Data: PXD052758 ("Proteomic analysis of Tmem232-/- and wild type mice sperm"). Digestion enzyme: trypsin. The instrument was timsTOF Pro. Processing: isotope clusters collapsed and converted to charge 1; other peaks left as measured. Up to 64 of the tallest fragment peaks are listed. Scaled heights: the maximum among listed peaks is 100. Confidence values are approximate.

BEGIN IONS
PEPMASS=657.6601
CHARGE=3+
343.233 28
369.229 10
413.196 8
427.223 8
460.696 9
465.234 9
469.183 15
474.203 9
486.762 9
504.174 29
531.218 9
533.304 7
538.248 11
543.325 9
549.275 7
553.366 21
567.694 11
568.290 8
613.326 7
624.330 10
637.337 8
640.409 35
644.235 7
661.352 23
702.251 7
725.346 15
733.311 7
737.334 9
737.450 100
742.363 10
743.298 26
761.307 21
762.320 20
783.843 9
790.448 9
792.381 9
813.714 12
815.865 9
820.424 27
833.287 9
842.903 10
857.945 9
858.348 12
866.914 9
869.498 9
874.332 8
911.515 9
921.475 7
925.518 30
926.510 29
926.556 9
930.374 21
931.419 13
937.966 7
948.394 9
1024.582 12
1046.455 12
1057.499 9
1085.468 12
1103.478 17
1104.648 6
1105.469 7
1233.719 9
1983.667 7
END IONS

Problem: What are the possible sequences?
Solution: EKC(cam)EDVWVGMPSPIPVK (confidence 99%)

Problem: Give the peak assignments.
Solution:
- 343.233: y3
- 369.229: y7^2+
- 474.203: b7^2+
- 504.174: int. C(cam)EDV
- 553.366: y5
- 640.409: y6
- 644.235: b5-H2O
- 733.311: a6
- 737.450: y7
- 743.298: b6-H2O
- 761.307: b6
- 921.475: y16^2+
- 925.518: y9
- 930.374: b7-NH3
- 1024.582: y10
- 1046.455: b8
- 1085.468: b9-H2O
- 1103.478: b9

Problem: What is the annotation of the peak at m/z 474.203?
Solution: The ion observed at m/z 474.203 is b7^2+. It represents the first 7 residues (EKCEDVW), charge 2+.